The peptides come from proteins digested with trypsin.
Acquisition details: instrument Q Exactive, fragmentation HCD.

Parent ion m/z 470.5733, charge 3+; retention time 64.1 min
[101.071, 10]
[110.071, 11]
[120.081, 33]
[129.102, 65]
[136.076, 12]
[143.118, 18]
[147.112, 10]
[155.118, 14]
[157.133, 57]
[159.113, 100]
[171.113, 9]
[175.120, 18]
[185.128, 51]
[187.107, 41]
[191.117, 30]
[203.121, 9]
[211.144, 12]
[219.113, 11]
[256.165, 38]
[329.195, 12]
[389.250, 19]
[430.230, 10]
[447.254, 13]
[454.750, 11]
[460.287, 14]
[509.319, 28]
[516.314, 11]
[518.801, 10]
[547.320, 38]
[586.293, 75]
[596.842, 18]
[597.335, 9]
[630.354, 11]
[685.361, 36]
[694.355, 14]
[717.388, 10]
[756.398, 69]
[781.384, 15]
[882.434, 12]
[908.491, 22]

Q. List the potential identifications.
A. SVVNQTSM(ox)SATIR
Estimated probability: 99%

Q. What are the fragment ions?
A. 101.071 is imm. Q, 159.113 is a2, 175.120 is y1, 187.107 is b2, 389.250 is y3, 460.287 is y4, 547.320 is y5, 630.354 is y6-CH4SO, 694.355 is y6, 717.388 is y7-CH4SO, 781.384 is y7, 882.434 is y8
Probable second peptide in the scan: ALAVGAEGPR (2+, m/z 470.76): 185.128 is b2, 256.165 is b3, 329.195 is y3, 586.293 is y6, 685.361 is y7, 756.398 is y8